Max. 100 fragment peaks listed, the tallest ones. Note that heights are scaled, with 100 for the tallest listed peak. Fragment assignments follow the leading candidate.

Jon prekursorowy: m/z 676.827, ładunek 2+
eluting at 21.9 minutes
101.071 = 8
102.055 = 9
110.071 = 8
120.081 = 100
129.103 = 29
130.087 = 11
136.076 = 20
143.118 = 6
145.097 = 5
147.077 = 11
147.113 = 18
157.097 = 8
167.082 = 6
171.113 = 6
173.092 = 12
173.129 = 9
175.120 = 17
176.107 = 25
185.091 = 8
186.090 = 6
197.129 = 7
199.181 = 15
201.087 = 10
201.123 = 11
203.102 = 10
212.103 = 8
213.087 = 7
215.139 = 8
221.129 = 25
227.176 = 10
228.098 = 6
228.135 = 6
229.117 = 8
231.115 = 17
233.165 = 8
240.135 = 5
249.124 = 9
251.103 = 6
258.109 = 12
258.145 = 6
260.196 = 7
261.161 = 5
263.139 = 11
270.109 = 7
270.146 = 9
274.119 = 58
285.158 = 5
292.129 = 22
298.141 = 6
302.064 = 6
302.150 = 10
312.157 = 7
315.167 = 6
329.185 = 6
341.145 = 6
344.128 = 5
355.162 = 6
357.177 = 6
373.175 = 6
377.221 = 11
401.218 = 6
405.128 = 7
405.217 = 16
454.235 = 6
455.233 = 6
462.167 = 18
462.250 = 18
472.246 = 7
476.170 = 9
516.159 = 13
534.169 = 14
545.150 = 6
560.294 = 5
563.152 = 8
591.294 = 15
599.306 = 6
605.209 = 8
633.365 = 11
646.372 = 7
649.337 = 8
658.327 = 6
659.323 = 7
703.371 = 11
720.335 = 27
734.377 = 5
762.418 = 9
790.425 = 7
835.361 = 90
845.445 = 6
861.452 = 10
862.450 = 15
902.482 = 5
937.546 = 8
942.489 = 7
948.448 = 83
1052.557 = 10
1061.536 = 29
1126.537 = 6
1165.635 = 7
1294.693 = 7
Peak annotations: 102.055 = E immonium, 120.081 = F immonium, 175.120 = y1, 274.119 = b3-18, 292.129 = b3, 377.221 = a4, 405.217 = b4, 462.250 = y4, 591.294 = y5, 720.335 = y6, 835.361 = y7, 948.448 = b9, 1061.536 = y9
Potential peptides:
#1 GSFLIDEEGMVR: 0.99
Chemical formula: C58H93N15O20S | Calculated mass: 1351.6442 Da | Matched intensity: 39% | Cleavages seen: 8 of 11 | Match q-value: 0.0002 | From protein: Thioredoxin peroxidase (VC_0731, Q9KTZ9) | Taxon: Vibrio cholerae | Neutral mass: 1351.639 Da

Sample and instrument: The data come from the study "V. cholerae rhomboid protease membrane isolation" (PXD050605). Sample: Vibrio cholerae O1 biovar El Tor str. N16961. The sample: strain: N16961; material: membrane fraction; fraction: gel band 10. Proteolytic enzyme: trypsin. The spectra were recorded on Orbitrap Fusion Lumos.